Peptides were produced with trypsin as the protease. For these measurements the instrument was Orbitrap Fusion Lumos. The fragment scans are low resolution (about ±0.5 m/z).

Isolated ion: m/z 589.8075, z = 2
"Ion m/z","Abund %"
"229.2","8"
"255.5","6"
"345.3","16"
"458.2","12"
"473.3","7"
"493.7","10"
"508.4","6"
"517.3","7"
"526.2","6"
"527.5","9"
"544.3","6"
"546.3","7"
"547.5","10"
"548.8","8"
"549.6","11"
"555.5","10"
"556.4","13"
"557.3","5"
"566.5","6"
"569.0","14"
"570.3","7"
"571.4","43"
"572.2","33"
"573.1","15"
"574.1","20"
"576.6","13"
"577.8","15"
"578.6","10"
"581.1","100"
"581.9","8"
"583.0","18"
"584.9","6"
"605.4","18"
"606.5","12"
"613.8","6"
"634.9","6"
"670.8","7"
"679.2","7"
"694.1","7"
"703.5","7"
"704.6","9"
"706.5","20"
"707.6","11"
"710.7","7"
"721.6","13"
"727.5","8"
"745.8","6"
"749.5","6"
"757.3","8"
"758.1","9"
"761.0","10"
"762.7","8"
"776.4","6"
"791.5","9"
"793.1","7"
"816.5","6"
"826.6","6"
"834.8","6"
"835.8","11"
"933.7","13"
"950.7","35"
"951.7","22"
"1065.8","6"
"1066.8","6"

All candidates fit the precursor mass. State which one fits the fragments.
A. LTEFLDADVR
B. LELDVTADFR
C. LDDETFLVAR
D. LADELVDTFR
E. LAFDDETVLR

Answer: C
Matched b and y ions: 2 for A, 3 for B, 13 for C, 1 for D and 1 for E.

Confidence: near certain, 99%
Labelled peaks:
345.3  y3 +VAR
458.2  y4 +L
605.4  y5 +F
706.5  y6 +T
835.8  y7 +E
950.7  y8 +D
1065.8  y9 +D
473.3  b4
574.1  b5 +T
721.6  b6 +F
933.7  b8 +LV
556.4  b5-H2O
703.5  b6-H2O
816.5  b7-H2O
546.3  a5
581.1  precursor-H2O²⁺
557.3  b5-H2O M+1
707.6  y6 M+1
951.7  y8 M+1